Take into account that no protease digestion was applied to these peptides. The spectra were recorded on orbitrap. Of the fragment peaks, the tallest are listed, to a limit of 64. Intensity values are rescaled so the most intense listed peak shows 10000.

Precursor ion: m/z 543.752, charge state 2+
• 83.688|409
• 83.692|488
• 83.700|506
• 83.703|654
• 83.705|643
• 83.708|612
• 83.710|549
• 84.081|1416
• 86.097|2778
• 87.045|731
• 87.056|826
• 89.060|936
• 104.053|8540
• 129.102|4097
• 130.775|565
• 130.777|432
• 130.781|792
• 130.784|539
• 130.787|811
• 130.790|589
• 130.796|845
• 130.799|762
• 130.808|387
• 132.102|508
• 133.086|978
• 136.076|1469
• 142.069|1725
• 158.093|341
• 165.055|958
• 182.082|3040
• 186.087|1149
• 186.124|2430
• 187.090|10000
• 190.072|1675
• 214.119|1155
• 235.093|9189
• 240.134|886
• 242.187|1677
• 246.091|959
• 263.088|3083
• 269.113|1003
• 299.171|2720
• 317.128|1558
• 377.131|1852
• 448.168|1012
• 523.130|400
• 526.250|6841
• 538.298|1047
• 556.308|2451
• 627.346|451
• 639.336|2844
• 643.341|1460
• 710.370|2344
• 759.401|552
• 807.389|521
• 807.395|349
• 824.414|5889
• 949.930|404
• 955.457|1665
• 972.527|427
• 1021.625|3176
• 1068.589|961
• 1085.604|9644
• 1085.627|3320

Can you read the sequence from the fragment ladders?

A neutral mass of 1085.489 Da follows from the precursor at m/z 543.752 with charge 2+.

y ladder from the C-terminus, baseline water + proton = 19.018:
y1 182.082: +163.064 = Y
y2 269.113: +87.031 = S
y4 526.250: +257.137 = a gap (could be E + K, or R + T, in either order)
y5 639.336: +113.086 = L/I
y6 710.370: +71.034 = A
y7 824.414: +114.044 = N
y8 955.457: +131.043 = M
MH+ minus the last y ion: 131.04 = M

b fragments, read from the N-terminus, starting with one proton (1.007):
b2 263.088: +262.081 = a gap (could be D + F, or D + M(+15.99), or M + M, in either order)
b3 377.131: +114.043 = N
b4 448.168: +71.037 = A

What the steps support is MMNAL<257.137>SY; they leave the rest open. L is written for L/I.

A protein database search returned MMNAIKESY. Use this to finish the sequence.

Gap 257.137 -> KE (257.138)
Its calculated mass is 1085.489 Da, and the precursor gives 1085.489.

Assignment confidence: 99%
Identified fragments:
m/z 84.08: immonium K-NH3
m/z 86.10: immonium L/I
m/z 87.06: immonium N
m/z 104.05: immonium M
m/z 136.08: immonium Y
m/z 158.09: internal NA-CO
m/z 182.08: y1+
m/z 186.09: internal NA
m/z 235.09: a2+
m/z 242.19: internal IK
m/z 246.09: internal MN
m/z 263.09: b2+
m/z 269.11: y2+
m/z 299.17: internal NAI
m/z 317.13: internal MNA
m/z 377.13: b3+
m/z 448.17: b4+
m/z 526.25: y4+
m/z 639.34: y5+
m/z 710.37: y6+
m/z 807.39: y7-NH3+
m/z 824.41: y7+
m/z 955.46: y8+